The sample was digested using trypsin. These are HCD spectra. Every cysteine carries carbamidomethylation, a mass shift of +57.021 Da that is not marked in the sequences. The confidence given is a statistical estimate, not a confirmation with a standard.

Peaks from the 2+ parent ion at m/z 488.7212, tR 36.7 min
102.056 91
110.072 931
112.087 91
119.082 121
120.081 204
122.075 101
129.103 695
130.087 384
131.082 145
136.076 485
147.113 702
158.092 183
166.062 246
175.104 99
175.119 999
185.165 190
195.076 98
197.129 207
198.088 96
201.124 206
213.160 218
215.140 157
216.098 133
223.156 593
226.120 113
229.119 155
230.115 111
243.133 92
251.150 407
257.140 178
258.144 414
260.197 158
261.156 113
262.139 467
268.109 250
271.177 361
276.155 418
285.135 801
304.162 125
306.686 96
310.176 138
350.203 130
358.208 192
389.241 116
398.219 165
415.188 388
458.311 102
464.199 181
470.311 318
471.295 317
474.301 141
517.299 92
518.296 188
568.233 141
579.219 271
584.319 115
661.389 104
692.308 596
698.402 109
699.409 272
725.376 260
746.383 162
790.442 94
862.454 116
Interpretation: FHLDSDDK
Match confidence: 0.99
Close rivals: none found
Modified residues: none
Precursor error: -2.0 ppm
Share of listed intensity explained: 36%
Observed mass: 975.428 Da
Ions assigned:
102.056 91 unknown
110.072 931 immonium H
112.087 91 unknown
119.082 121 unknown
120.081 204 immonium F
122.075 101 unknown
129.103 695 y1-H2O
130.087 384 y1-NH3
131.082 145 unknown
136.076 485 unknown
147.113 702 y1
158.092 183 unknown
166.062 246 unknown
175.104 99 unknown
175.119 999 unknown
185.165 190 unknown
195.076 98 unknown
197.129 207 unknown
198.088 96 unknown
201.124 206 unknown
213.160 218 unknown
215.140 157 unknown
216.098 133 unknown
223.156 593 unknown
226.120 113 unknown
229.119 155 unknown
230.115 111 unknown
243.133 92 unknown
251.150 407 unknown
257.140 178 a2
258.144 414 unknown
260.197 158 unknown
261.156 113 unknown
262.139 467 y2
268.109 250 unknown
271.177 361 unknown
276.155 418 unknown
285.135 801 b2
304.162 125 unknown
306.686 96 unknown
310.176 138 unknown
350.203 130 unknown
358.208 192 unknown
389.241 116 unknown
398.219 165 b3
415.188 388 y7^2+
458.311 102 unknown
464.199 181 y4
470.311 318 unknown
471.295 317 unknown
474.301 141 unknown
517.299 92 unknown
518.296 188 unknown
568.233 141 unknown
579.219 271 y5
584.319 115 unknown
661.389 104 unknown
692.308 596 y6
698.402 109 unknown
699.409 272 unknown
725.376 260 unknown
746.383 162 unknown
790.442 94 unknown
862.454 116 unknown